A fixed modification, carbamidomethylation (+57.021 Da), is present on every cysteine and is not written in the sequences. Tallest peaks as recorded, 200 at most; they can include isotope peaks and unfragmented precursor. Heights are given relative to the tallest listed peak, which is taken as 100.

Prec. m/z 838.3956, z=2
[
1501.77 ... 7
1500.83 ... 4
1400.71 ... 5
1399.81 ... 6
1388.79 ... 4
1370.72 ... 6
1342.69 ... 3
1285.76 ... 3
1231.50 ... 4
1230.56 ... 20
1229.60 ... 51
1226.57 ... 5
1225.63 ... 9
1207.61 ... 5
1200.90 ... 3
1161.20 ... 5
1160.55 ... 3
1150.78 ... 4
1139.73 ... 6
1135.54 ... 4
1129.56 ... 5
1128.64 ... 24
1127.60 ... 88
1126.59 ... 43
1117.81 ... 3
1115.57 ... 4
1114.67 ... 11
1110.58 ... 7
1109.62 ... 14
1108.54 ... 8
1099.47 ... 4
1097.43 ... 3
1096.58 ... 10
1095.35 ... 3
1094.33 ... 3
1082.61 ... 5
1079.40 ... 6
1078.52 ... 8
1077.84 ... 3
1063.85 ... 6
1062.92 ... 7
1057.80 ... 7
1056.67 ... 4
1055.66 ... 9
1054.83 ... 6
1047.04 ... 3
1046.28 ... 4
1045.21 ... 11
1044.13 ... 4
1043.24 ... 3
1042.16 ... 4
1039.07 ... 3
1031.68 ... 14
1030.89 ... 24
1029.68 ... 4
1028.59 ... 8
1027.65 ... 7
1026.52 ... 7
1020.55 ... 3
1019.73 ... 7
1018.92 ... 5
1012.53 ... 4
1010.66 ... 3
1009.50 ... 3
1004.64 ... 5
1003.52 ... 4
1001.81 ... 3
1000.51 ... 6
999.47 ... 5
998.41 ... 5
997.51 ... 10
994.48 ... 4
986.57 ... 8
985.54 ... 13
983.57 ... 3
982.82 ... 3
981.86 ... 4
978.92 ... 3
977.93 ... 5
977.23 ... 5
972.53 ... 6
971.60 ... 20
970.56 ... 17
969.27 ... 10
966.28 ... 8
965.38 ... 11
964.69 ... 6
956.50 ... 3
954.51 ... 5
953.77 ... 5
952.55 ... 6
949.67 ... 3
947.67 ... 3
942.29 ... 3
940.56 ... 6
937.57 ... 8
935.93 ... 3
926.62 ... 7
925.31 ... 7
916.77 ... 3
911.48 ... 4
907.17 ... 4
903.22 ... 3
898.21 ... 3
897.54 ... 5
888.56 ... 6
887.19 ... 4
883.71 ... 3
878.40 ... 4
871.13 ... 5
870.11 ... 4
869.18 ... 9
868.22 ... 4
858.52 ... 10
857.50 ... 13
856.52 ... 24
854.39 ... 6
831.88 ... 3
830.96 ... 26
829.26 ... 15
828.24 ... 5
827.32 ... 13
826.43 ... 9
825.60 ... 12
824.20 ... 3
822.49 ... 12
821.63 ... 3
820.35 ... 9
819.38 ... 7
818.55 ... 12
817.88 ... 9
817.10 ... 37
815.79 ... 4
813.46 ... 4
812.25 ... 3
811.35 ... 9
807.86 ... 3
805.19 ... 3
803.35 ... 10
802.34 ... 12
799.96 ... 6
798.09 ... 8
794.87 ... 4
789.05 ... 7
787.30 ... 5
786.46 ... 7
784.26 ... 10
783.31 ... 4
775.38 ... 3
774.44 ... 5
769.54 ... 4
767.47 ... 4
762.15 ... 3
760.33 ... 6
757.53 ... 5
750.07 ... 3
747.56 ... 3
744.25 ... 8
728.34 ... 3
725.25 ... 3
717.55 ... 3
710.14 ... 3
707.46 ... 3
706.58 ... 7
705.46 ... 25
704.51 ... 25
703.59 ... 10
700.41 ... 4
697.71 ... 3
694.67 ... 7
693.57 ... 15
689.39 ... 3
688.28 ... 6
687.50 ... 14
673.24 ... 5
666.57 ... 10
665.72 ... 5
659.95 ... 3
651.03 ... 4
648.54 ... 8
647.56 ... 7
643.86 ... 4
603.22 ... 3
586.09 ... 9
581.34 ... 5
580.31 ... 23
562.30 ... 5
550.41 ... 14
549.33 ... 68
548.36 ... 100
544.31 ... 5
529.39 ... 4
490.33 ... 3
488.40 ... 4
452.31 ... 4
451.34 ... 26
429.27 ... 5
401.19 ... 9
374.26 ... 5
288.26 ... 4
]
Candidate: EFGIDEEYLEYLR
Confidence: 99%
Mods: none | Chemical formula: C77H110N16O26 | Theoretical neutral mass: 1674.7777 Da | Precursor error: -0.6 ppm | Share of listed intensity explained: 20% | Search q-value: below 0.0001 | Precursor neutral mass: 1674.777 Da | Residues the ladder does not order: E1-F2
Fragment annotation:
m/z 288.26: y2
m/z 429.27: b4-H2O
m/z 451.34: y3
m/z 452.31: y3 isotope
m/z 544.31: b5-H2O
m/z 580.31: y4
m/z 581.34: y4 isotope
m/z 693.57: y5
m/z 694.67: y5 isotope
m/z 802.34: b7-H2O
m/z 820.35: b7
m/z 856.52: y6
m/z 857.50: y6 isotope
m/z 965.38: b8-H2O
m/z 966.28: b8-H2O isotope
m/z 985.54: y7
m/z 986.57: y7 isotope
m/z 1078.52: b9-H2O
m/z 1079.40: b9-H2O isotope
m/z 1096.58: b9 or y8-H2O
m/z 1114.67: y8
m/z 1115.57: y8 isotope
m/z 1207.61: b10-H2O
m/z 1225.63: b10
m/z 1226.57: b10 isotope
m/z 1229.60: y9
m/z 1230.56: y9 isotope
m/z 1342.69: y10
m/z 1399.81: y11
m/z 1400.71: y11 isotope
m/z 1501.77: b12

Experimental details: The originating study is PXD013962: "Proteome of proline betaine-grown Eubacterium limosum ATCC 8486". Material from Eubacterium limosum was analysed. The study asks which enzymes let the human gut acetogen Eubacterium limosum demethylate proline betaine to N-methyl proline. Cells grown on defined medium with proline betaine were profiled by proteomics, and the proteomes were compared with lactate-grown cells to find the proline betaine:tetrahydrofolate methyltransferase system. Conditions of this sample: strain: ATCC 8486; material: cells; medium: defined medium with 50 mM proline betaine; treatment: growth substrate proline betaine. Digestion enzyme: trypsin. Measured on Orbitrap Fusion. Low-resolution MS/MS; allow 0.5 m/z on fragment masses.